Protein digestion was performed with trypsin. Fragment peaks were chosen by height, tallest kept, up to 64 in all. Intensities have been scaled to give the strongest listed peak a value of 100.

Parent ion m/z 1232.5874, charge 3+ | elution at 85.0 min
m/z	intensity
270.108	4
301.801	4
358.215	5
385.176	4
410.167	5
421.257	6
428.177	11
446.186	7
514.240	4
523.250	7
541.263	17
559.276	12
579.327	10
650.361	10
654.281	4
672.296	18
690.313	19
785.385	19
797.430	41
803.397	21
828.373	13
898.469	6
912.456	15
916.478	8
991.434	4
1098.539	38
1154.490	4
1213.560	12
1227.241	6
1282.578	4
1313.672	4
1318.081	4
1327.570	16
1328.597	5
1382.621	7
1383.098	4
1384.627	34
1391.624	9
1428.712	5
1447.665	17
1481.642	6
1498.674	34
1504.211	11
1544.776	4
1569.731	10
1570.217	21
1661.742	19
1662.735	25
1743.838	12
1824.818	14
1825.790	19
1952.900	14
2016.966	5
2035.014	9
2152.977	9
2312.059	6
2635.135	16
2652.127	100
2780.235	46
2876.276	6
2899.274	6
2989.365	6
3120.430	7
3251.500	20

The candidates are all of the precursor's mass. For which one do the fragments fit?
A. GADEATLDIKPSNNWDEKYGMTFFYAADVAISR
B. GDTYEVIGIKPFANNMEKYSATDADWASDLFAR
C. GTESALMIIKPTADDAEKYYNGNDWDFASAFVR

Answer: C

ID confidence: 99%
Explained peaks: 2652.13 [y23], 2780.24 [y24], 797.43 [y7], 1098.54 [y9], 1498.67 [y13], 1384.63 [y12], 1662.74 [y14 M+1], 803.40 [b8], 690.31 [b7], 1661.74 [y14], 785.39 [b8-H2O], 672.30 [b7-H2O], 541.26 [b6-H2O], 2635.14 [y23-NH3], 912.46 [y8], 1952.90 [y16], 1824.82 [y15], 559.28 [b6], 1213.56 [y10], 1743.84 [b17], 428.18 [b5-H2O], 650.36 [y6], 579.33 [y5], 2035.01 [b19], 2152.98 [y18], 916.48 [b9], 446.19 [b5], 3120.43 [y27-NH3], 898.47 [b9-H2O], 421.26 [y3], 2989.37 [y26-NH3], 2899.27 [b26], 1481.64 [y13-NH3], 2876.28 [y25-NH3], 2016.97 [b19-H2O], 358.22 [internal LMI], 1428.71 [b14], 270.11 [b3-H2O], 1318.08 [y23-NH3++]